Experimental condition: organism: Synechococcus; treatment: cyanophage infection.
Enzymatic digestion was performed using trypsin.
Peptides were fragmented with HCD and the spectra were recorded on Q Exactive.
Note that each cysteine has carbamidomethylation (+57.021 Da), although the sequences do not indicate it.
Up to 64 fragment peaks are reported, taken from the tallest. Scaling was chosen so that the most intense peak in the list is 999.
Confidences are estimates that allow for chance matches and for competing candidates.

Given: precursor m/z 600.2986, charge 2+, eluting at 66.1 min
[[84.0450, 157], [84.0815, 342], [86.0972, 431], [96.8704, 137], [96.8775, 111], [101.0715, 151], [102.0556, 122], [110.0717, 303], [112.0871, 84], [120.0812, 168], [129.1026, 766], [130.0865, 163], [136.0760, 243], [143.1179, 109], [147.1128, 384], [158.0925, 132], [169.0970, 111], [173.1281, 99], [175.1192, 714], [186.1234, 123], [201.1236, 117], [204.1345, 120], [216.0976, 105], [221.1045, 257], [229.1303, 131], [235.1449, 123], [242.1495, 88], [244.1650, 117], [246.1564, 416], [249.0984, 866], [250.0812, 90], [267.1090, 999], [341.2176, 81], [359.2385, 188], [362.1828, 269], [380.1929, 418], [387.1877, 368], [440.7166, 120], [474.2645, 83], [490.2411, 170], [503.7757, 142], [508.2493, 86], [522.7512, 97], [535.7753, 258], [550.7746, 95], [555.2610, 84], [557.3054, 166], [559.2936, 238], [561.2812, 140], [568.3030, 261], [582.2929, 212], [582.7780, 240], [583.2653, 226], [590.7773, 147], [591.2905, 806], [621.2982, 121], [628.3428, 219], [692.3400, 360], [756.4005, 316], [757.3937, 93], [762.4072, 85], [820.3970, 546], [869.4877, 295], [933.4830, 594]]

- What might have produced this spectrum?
  #1 EHLQAM(ox)DALR (prob. 99%)

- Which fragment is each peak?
  267.1090 → b2
249.0984 → b2-18
591.2905 → prec-18(2+)
175.1192 → y1
933.4830 → y8
820.3970 → y7
86.0972 → immonium L/I
380.1929 → b3
692.3400 → y6
756.4005 → y7-64
110.0717 → immonium H
869.4877 → y8-64
362.1828 → b3-18
535.7753 → y9(2+)
628.3428 → y6-64
359.2385 → y3
490.2411 → b4-18
557.3054 → y5-64
84.0450 → immonium E-18
101.0715 → immonium Q
503.7757 → y9-64(2+)
561.2812 → b5-18
158.0925 → y1-17
102.0556 → a1
621.2982 → y5
242.1495 → internal-LQ
508.2493 → b4
112.0871 → immonium R-17
474.2645 → y4